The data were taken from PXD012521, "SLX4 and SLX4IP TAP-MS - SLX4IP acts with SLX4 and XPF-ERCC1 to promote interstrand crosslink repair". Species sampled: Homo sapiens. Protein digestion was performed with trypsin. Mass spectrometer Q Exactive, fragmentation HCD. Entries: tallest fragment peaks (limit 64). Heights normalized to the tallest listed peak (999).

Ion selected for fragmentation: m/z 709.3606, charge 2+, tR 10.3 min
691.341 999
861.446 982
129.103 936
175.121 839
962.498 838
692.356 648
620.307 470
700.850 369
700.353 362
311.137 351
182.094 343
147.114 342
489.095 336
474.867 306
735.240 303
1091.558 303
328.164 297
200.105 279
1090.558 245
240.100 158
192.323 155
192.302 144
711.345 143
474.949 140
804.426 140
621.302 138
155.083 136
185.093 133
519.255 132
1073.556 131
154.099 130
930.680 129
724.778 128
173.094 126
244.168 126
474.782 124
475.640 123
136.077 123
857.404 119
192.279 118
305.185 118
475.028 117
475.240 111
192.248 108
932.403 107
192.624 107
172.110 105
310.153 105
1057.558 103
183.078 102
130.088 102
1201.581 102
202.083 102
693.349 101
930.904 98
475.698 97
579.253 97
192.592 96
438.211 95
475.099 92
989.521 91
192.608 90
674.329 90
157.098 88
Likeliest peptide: QAQQTGLATNTER [0.99]
Mods: none | Bonds covered: 9 of 12 | From protein: Protein SLX4IP (SLX4IP, Q5VYV7) | Observed mass: 1416.707 Da | Cleavage: one end was not made by the enzyme
Fragment annotation: [(155.083, "int. AT-H2O"), (172.110, "a2"), (173.094, "int. AT"), (175.121, "y1"), (182.094, "b2-H2O"), (183.078, "b2-NH3"), (200.105, "b2"), (310.153, "b3-H2O"), (311.137, "b3-NH3"), (328.164, "b3"), (438.211, "b4-H2O"), (519.255, "y4"), (620.307, "y5"), (691.341, "y6"), (700.353, "parent-H2O²⁺"), (700.850, "parent-NH3²⁺"), (804.426, "y7"), (861.446, "y8"), (962.498, "y9"), (1090.558, "y10"), (1091.558, "y10 iso1"), (1201.581, "y11-NH3")]